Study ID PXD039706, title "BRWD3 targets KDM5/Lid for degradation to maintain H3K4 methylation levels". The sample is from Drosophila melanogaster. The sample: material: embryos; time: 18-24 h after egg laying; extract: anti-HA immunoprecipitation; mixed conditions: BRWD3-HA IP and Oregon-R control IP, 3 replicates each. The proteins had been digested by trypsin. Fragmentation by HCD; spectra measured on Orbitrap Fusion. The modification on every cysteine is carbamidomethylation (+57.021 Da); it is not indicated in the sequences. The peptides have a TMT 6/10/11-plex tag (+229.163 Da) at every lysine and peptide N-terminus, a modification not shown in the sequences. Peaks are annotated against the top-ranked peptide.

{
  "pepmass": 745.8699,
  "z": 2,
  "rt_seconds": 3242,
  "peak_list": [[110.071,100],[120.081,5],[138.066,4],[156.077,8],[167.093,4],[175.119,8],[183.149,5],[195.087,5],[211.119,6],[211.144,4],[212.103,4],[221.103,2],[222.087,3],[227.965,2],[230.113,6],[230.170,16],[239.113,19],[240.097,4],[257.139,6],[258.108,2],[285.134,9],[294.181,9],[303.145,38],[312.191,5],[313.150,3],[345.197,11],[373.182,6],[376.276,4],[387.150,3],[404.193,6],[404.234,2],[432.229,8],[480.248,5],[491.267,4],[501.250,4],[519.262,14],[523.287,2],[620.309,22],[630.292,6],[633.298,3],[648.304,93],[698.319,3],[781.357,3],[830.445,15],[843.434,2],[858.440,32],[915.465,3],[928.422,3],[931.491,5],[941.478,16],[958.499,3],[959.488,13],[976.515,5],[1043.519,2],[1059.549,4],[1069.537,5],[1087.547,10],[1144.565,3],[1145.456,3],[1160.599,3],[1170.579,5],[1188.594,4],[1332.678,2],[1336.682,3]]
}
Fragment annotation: 303.15 y2, 404.19 y3, 633.30 y5, 843.43 y7, 345.20 b1, 432.23 b2, 519.26 b3, 648.30 b4, 858.44 b6, 959.49 b7, 1087.55 b8, 1188.59 b9, 285.13 y2-H2O, 501.25 b3-H2O, 630.29 b4-H2O, 941.48 b7-H2O, 1069.54 b8-H2O, 1170.58 b9-H2O, 404.23 a2, 491.27 a3, 620.31 a4, 830.45 a6, 931.49 a7, 1059.55 a8, 1160.60 a9, 183.15 int PL-CO, 211.12 int TH-CO, 211.14 int PL, 212.10 int TQ-H2O, 221.10 int TH-H2O, 230.11 int TQ, 239.11 int TH, 294.18 int PLT-H2O, 312.19 int PLT, 110.07 imm(H), 120.08 imm(F), 230.17 tag ion
Best hit: DSSEPLTQTHF - confident
Modified residues: only the fixed ones
Explained intensity: 83%
Bonds covered: 8 of 10
Order taken from the database: P5-L6, H10-F11